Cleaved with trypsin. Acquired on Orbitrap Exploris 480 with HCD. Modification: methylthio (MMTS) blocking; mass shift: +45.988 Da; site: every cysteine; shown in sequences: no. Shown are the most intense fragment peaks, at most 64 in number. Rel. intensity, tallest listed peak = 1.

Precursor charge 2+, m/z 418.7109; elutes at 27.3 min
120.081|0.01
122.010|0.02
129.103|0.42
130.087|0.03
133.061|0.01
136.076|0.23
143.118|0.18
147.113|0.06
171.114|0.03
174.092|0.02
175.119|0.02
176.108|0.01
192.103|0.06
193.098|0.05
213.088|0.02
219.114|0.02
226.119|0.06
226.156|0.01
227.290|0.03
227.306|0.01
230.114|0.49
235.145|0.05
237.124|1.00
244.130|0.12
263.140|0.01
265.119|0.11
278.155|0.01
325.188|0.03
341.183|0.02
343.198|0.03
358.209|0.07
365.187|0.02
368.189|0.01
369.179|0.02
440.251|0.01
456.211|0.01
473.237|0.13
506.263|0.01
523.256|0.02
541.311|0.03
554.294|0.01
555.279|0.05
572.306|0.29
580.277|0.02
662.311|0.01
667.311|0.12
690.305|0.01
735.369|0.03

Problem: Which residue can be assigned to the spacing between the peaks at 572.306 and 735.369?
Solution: Subtraction gives 163.063, which matches the residue mass of tyrosine (Y) (163.063).

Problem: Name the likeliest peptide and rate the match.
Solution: TYVDKPN - confident, 99%

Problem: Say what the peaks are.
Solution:
133.061 y1
136.076 immonium Y
213.088 y2-NH3
226.156 int(KP)
230.114 y2
235.145 int(YV-CO)
237.124 y4++
244.130 int(DK)
263.140 int(YV)
265.119 b2
341.183 y3-NH3
343.198 int(VDK)
358.209 y3
368.189 y6++
440.251 int(VDKP)
456.211 y4-NH3
473.237 y4
506.263 int(YVDK)
554.294 y5-H2O
555.279 y5-NH3
572.306 y5
735.369 y6

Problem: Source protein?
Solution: Phragmoplastin DRP1E (DRP1E, Q9FNX5), residues 174 to 180; the same sequence is also encoded elsewhere (other genes: 2).